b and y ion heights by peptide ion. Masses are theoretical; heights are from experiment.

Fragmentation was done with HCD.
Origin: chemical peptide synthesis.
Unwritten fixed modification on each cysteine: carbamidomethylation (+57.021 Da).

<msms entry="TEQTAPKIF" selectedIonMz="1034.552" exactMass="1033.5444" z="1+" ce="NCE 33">
<masses>869.473 804.461 756.389 676.403 575.355 531.241 504.318 460.204 407.265 359.156 279.170 231.098</masses>
<heights>0.300 0.030 0.040 0.050 0.100 0.130 1.000 0.150 0.090 0.140 0.070 0.060</heights>
<assignment>"b_8" "y_7" "b_7" "y_6" "y_5" "b_5" "y_4" "b_4" "y_3" "b_3" "y_2" "b_2"</assignment>
</msms>

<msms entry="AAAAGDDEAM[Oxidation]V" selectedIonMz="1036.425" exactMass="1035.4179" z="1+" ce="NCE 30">
<masses>772.311 752.277 701.274 572.231 336.159 285.156 265.122 214.119</masses>
<heights>0.910 0.300 1.000 0.390 0.590 0.370 0.980 0.690</heights>
<assignment>"b_9" "y_7" "b_8" "b_7" "y_3" "b_4" "y_2" "b_3"</assignment>
</msms>

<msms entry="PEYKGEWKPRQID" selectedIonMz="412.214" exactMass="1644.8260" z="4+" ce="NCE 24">
<masses>628.841 628.341 564.793 516.932 504.937 473.917 471.761 467.242 314.674 227.103 134.045</masses>
<heights>0.167 1.000 0.500 0.667 0.833 0.667 0.333 0.833 0.167 0.333 0.667</heights>
<assignment>"y_10 2+" "y_5" "y_9 2+" "y_12 3+" "b_12 3+" "y_11 3+" "y_7 2+" "b_11 3+" "y_5 2+" "b_2" "y_1"</assignment>
</msms>

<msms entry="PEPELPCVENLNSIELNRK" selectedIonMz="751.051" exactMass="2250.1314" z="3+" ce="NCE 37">
<masses>1685.864 1588.811 1428.781 1329.712 1200.670 1165.519 1086.627 973.543 922.434 899.978 859.500 843.436 823.365 794.909 772.468 663.335 659.383 566.282 530.341 453.198 430.253 417.257 386.737 324.155 303.214 227.103 147.113</masses>
<heights>0.070 0.030 0.060 0.110 0.130 0.010 0.090 0.280 0.020 0.020 0.220 0.140 0.040 0.030 0.110 0.020 0.250 0.170 0.170 0.090 0.010 0.070 0.010 0.040 0.030 1.000 0.020</heights>
<assignment>"y_14" "y_13" "y_12" "y_11" "y_10" "b_10" "y_9" "y_8" "b_8" "y_15 2+" "y_7" "y_14 2+" "b_7" "y_13 2+" "y_6" "b_6" "y_5" "b_5" "y_4" "b_4" "y_7 2+" "y_3" "y_6 2+" "b_3" "y_2" "b_2" "y_1"</assignment>
</msms>

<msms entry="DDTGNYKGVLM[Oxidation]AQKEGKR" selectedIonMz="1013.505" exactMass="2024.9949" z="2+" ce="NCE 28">
<masses>1360.773 1281.578 1232.678 1210.541 1175.656 1076.588 1063.505 963.504 955.991 950.421 926.449 898.478 851.353 847.954 819.443 816.469 794.332 762.422 745.432 680.890 666.237 617.373 616.843 503.173 489.278 389.130 360.235 332.109 303.214 231.061 175.119</masses>
<heights>0.050 0.010 0.250 0.010 0.040 0.160 0.050 0.130 0.360 0.150 0.020 1.000 0.070 0.100 0.050 0.130 0.030 0.130 0.060 0.130 0.180 0.090 0.020 0.100 0.090 0.020 0.200 0.030 0.020 0.010 0.290</heights>
<assignment>"y_12" "b_12" "y_11" "b_11" "y_10" "y_9" "b_10" "y_8" "y_17 2+" "b_9" "b_17 2+" "y_16 2+" "b_8" "y_15 2+" "y_14 2+" "y_7" "b_7" "y_13 2+" "y_6" "y_12 2+" "b_6" "y_5" "y_11 2+" "b_5" "y_4" "b_4" "y_3" "b_3" "y_2" "b_2" "y_1"</assignment>
</msms>

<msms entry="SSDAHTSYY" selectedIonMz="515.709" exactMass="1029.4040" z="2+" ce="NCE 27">
<masses>943.379 856.347 849.337 741.320 686.274 670.283 599.242 498.194 425.172 345.145 343.641 290.098 182.081 175.071</masses>
<heights>0.070 0.270 0.400 0.060 0.270 0.040 0.120 0.100 0.060 0.180 0.020 0.030 1.000 0.150</heights>
<assignment>"y_8" "y_7" "b_8" "y_6" "b_7" "y_5" "b_6" "b_5" "b_8 2+" "y_2" "b_7 2+" "b_3" "y_1" "b_2"</assignment>
</msms>